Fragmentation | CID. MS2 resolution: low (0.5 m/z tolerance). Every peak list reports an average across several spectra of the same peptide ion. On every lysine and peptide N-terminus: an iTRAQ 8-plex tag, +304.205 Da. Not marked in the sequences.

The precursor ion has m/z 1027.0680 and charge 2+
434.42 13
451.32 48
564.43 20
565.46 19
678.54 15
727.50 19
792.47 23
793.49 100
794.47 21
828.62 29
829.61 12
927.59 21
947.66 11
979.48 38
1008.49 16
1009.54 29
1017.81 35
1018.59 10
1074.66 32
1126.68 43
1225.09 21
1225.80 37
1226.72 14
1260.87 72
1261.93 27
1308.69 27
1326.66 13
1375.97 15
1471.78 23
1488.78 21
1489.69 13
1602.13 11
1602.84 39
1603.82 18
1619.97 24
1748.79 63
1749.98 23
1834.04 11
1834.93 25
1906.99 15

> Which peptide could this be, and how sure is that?
* EMLDWFVTYIK	confident, 99%

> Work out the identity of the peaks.
b1 or y1-NH3 434.42, y1 451.32, y2 564.43, b3 678.54, y3 727.50, b4 793.49, b4 isotope 794.47, y4 828.62, y4 isotope 829.61, y5 927.59, b5 979.48, precursor-H2O^2+ 1017.81, y6 1074.66, b6 1126.68, b7 1225.80, b7 isotope 1226.72, y7 1260.87, y7 isotope 1261.93, b8-H2O 1308.69, b8 1326.66, y8 1375.97, b9-H2O or y9-NH3 1471.78, y9 1488.78, b10 1602.84, b10 isotope 1603.82, y10 1619.97